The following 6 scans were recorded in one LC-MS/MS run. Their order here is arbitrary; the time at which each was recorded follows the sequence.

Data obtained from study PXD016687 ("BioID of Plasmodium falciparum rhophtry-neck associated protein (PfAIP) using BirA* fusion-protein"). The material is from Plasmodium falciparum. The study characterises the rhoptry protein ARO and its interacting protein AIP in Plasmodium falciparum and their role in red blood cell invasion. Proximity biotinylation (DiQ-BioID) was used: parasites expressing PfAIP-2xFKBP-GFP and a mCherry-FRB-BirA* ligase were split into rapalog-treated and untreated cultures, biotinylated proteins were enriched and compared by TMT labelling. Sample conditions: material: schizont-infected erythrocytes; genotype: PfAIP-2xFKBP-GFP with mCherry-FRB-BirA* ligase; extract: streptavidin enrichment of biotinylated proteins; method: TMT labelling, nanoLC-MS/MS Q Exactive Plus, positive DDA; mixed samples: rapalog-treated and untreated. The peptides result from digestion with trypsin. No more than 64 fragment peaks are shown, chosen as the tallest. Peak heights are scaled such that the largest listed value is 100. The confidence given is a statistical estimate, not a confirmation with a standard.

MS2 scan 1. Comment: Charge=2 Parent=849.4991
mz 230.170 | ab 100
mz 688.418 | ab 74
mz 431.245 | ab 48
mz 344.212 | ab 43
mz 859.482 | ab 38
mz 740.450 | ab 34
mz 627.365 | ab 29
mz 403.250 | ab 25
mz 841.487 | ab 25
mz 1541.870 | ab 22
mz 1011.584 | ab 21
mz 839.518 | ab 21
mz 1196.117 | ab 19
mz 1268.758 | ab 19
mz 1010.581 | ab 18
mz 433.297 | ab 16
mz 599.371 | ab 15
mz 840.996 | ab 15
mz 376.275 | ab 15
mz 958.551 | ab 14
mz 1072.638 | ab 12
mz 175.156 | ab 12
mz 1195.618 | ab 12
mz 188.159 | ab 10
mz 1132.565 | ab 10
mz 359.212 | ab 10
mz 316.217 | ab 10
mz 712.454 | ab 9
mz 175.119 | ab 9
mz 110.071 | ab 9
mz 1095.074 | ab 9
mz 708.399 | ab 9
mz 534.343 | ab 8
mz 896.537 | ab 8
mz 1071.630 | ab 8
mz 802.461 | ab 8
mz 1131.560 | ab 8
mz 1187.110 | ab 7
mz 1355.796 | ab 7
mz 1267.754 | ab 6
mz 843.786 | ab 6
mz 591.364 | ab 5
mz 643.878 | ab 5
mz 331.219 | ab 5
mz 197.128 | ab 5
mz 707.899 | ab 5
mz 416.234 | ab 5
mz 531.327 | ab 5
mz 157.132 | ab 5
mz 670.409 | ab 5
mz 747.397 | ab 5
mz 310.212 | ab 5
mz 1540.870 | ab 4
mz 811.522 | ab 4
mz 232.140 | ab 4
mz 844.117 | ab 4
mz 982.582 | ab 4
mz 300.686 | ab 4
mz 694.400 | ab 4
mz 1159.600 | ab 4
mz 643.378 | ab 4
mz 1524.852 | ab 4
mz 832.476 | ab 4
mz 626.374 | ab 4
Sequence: [TMT6plex]-NSPVLVGNPGTGK[TMT6plex]
Assignment confidence: 99%
Assigned peaks: 197.128 [internal PV]; 230.170 [intact tag]; 310.212 [internal PVL]; 316.217 [a(1)+]; 344.212 [b(1)+]; 376.275 [y(1)+]; 403.250 [a(2)+]; 431.245 [b(2)+]; 433.297 [y(2)+]; 534.343 [y(3)+]; 591.364 [y(4)+]; 599.371 [a(4)+]; 627.365 [b(4)+]; 670.409 [y(5)-H2O+]; 688.418 [y(5)+]; 712.454 [a(5)+]; 740.450 [b(5)+]; 802.461 [y(6)+]; 811.522 [a(6)+]; 839.518 [b(6)+]; 859.482 [y(7)+]; 896.537 [b(7)+]; 958.551 [y(8)+]; 982.582 [a(8)+]; 1010.581 [b(8)+]; 1011.584 [b(8)+ isotope]; 1071.630 [y(9)+]; 1267.754 [y(11)+]
Elution time: 53.1 minutes

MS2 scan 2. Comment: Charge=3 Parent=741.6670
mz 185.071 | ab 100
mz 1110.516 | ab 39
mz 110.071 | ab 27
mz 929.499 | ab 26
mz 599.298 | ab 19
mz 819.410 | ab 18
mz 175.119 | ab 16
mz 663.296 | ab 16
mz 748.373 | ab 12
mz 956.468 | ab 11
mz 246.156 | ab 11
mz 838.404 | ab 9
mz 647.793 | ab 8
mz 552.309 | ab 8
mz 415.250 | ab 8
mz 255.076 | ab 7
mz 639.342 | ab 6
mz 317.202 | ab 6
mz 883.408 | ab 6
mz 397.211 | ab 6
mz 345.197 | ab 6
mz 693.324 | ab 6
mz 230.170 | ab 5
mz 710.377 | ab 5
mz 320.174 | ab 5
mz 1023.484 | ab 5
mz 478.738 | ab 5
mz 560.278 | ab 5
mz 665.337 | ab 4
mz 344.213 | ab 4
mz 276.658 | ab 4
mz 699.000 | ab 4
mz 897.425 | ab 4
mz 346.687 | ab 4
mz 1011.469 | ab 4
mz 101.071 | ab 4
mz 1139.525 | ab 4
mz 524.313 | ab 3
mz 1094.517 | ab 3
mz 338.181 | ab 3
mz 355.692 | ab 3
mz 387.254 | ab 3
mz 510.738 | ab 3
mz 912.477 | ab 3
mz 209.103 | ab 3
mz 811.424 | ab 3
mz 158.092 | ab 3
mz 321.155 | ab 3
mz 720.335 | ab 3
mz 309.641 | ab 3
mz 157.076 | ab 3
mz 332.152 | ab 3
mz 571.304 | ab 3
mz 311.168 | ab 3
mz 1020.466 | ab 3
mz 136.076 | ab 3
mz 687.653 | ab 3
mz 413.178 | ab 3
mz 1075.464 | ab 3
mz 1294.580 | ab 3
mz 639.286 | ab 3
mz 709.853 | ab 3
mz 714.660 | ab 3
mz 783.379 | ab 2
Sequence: [TMT6plex]-DM[Oxidation]GNPSNNQHAM[Oxidation]NNVYR
Assignment confidence: 99%
Assigned peaks: 101.071 [imm(Q)]; 110.071 [imm(H)]; 136.076 [imm(Y)]; 158.092 [y(1)-NH3+]; 175.119 [y(1)+]; 230.170 [intact tag]; 317.202 [a(1)+]; 320.174 [y(2)-H2O+]; 321.155 [y(2)-NH3+]; 338.181 [y(2)+]; 345.197 [b(1)+]; 478.738 [y(8)-CH4SO++]; 510.738 [y(8)++]; 599.298 [b(4)-CH4SO+]; 663.296 [b(4)+]; 665.337 [y(5)+]; 720.335 [parent-CH4SO+++]; 748.373 [y(6)-CH4SO+]; 783.379 [b(6)-CH4SO+]; 819.410 [y(7)-CH4SO+]; 883.408 [y(7)+]; 897.425 [b(7)-CH4SO+]; 956.468 [y(8)-CH4SO+]; 1011.469 [b(8)-CH4SO+]; 1020.466 [y(8)+]; 1075.464 [b(8)+]; 1139.525 [b(9)-CH4SO+]
Elution time: 15.9 minutes

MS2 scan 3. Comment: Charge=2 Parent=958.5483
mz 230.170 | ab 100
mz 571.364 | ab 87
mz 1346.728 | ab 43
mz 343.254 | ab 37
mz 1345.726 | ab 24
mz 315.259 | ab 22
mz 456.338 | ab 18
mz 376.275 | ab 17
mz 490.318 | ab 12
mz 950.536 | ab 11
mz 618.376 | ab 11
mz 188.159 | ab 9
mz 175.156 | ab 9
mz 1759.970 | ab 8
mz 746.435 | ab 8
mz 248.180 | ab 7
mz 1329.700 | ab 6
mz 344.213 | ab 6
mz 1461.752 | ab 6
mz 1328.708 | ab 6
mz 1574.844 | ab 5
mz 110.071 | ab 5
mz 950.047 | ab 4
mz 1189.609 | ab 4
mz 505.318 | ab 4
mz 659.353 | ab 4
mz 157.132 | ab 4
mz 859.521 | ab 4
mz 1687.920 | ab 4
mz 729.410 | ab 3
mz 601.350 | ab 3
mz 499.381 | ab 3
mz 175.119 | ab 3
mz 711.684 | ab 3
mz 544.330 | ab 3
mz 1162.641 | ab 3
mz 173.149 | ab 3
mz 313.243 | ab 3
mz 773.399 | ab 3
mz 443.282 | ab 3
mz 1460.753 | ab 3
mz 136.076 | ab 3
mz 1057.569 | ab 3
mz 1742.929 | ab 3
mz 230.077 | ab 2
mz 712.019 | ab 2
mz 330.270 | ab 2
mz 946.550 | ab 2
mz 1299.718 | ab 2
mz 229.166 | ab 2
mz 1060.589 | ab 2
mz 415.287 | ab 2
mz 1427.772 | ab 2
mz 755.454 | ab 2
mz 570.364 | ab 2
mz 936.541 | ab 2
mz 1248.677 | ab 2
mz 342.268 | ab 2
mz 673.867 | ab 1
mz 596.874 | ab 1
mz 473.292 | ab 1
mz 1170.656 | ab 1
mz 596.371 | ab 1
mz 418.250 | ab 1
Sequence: [TMT6plex]-ILDPSTNSLQQNK[TMT6plex]
Assignment confidence: 99%
Assigned peaks: 230.170 [intact tag]; 315.259 [a(1)+]; 343.254 [b(1)+]; 376.275 [y(1)+]; 456.338 [b(2)+]; 473.292 [y(2)-NH3+]; 490.318 [y(2)+]; 571.364 [b(3)+]; 601.350 [y(3)-NH3+]; 618.376 [y(3)+]; 729.410 [y(4)-NH3+]; 746.435 [y(4)+]; 755.454 [b(5)+]; 859.521 [y(5)+]; 946.550 [y(6)+]; 1057.569 [b(8)+]; 1060.589 [y(7)+]; 1170.656 [b(9)+]; 1248.677 [y(9)+]; 1328.708 [y(10)-NH3+]; 1345.726 [y(10)+]; 1460.753 [y(11)+]
Elution time: 67.8 minutes

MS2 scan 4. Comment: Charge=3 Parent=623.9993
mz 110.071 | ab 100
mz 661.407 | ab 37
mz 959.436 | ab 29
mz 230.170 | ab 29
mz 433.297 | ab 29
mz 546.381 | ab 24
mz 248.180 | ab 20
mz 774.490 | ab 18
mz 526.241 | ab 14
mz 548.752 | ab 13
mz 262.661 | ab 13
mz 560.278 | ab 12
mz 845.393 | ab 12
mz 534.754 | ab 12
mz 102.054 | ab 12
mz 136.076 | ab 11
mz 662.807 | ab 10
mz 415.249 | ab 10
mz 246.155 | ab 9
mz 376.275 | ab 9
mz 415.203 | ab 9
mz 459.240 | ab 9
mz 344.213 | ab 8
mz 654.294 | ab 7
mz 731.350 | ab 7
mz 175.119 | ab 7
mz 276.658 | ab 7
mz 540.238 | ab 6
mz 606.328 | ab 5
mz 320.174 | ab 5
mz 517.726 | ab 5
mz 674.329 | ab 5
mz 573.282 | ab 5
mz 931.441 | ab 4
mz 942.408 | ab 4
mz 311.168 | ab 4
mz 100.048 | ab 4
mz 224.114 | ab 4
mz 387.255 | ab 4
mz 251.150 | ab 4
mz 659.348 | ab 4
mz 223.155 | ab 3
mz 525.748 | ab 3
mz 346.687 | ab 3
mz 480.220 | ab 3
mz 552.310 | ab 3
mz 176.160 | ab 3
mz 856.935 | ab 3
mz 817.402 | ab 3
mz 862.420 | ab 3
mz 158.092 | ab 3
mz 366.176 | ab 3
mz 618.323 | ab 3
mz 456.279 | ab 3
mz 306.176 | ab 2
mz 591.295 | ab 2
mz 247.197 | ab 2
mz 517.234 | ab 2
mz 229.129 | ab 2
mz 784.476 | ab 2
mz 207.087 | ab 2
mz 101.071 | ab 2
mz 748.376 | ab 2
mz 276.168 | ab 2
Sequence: [TMT6plex]-NDNTGNNHLDIGK[TMT6plex]
Assignment confidence: 99%
Assigned peaks: 110.071 [imm(H)]; 223.155 [internal HL-CO]; 230.170 [intact tag]; 251.150 [internal HL]; 344.213 [b(1)+]; 366.176 [internal HLD]; 376.275 [y(1)+]; 433.297 [y(2)+]; 456.279 [y(6)++]; 459.240 [b(2)+]; 480.220 [internal NHLD]; 540.238 [b(8)-NH3++]; 546.381 [y(3)+]; 548.752 [b(8)++]; 573.282 [b(3)+]; 618.323 [parent-NH3+++]; 654.294 [b(10)-NH3++]; 661.407 [y(4)+]; 662.807 [b(10)++]; 674.329 [b(4)+]; 731.350 [b(5)+]; 774.490 [y(5)+]; 817.402 [a(6)+]; 845.393 [b(6)+]; 931.441 [a(7)+]; 942.408 [b(7)-NH3+]; 959.436 [b(7)+]
Elution time: 38.0 minutes

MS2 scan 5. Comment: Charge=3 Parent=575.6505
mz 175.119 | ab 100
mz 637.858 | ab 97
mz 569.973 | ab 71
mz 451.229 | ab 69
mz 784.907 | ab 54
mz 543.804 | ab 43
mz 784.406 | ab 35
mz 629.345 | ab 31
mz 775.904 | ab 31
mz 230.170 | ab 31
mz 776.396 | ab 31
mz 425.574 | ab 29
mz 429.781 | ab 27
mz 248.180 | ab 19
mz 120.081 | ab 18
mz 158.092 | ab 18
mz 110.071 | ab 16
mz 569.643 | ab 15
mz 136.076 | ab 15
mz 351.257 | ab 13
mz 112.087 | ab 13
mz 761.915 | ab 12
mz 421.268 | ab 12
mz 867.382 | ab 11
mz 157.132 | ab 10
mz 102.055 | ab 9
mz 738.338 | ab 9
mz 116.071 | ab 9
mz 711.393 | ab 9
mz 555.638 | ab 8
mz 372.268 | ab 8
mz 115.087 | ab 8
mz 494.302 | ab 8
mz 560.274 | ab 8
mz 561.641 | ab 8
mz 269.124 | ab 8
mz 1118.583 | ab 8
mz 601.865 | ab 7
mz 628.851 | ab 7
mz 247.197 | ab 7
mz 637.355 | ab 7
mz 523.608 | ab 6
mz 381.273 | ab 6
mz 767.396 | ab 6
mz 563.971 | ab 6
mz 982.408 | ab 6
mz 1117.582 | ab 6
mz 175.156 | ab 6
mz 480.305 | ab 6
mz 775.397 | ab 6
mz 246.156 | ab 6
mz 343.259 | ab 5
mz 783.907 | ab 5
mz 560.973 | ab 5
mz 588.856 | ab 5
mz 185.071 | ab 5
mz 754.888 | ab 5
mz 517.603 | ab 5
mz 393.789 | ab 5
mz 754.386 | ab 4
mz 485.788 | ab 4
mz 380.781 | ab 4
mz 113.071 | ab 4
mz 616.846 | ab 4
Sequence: [TMT6plex]-K[TMT6plex]RDEATDFER
Assignment confidence: 99%
Assigned peaks: 102.055 [imm(E)]; 112.087 [imm(R-NH3)]; 120.081 [imm(F)]; 158.092 [y(1)-NH3+]; 175.119 [y(1)+]; 230.170 [intact tag]; 372.268 [b(2)++]; 421.268 [b(3)-NH3++]; 429.781 [b(3)++]; 451.229 [y(3)+]; 485.788 [b(4)-NH3++]; 494.302 [b(4)++]; 569.643 [parent-H2O+++]; 569.973 [parent-NH3+++]; 628.851 [b(7)-H2O++]; 629.345 [b(7)-NH3++]; 637.858 [b(7)++]; 711.393 [b(8)++]; 738.338 [y(6)+]; 767.396 [b(9)-NH3++]; 867.382 [y(7)+]; 982.408 [y(8)+]
Elution time: 24.1 minutes

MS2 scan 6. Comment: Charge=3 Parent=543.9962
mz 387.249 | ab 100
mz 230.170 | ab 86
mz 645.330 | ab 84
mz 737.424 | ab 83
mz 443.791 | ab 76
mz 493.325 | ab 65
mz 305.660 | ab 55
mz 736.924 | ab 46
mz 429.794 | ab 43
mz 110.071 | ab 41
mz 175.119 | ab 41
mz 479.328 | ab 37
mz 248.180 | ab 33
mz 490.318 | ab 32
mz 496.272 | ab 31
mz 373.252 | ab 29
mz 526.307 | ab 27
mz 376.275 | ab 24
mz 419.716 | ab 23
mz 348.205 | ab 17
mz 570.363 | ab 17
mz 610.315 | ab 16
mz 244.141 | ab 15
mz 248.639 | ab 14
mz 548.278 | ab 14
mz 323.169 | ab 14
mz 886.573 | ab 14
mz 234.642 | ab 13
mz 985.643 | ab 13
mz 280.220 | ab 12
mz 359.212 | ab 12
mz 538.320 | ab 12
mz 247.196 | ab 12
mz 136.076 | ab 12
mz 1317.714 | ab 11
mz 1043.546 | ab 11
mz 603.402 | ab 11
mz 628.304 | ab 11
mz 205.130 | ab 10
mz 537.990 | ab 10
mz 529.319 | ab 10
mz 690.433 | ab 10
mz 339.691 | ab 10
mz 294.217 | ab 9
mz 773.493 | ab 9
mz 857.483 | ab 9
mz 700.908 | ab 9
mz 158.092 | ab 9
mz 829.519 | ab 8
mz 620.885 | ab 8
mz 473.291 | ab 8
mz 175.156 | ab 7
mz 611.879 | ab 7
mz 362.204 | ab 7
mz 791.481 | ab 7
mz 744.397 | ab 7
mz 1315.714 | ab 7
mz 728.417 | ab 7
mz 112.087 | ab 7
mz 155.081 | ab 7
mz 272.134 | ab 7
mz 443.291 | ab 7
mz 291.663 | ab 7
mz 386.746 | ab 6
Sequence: [TMT6plex]-K[TMT6plex]GELVPGTTNR
Assignment confidence: 99%
Assigned peaks: 112.087 [imm(R-NH3)]; 158.092 [y(1)-NH3+]; 175.119 [y(1)+]; 230.170 [intact tag]; 272.134 [y(2)-NH3+]; 294.217 [b(1)++]; 323.169 [y(6)++]; 387.249 [b(3)++]; 443.791 [b(4)++]; 493.325 [b(5)++]; 537.990 [parent-H2O+++]; 538.320 [parent-NH3+++]; 548.278 [y(5)+]; 570.363 [b(7)++]; 611.879 [b(8)-H2O++]; 620.885 [b(8)++]; 628.304 [y(6)-NH3+]; 645.330 [y(6)+]; 744.397 [y(7)+]; 773.493 [b(3)+]; 857.483 [y(8)+]; 886.573 [b(4)+]; 985.643 [b(5)+]; 1043.546 [y(10)+]
Elution time: 37.8 minutes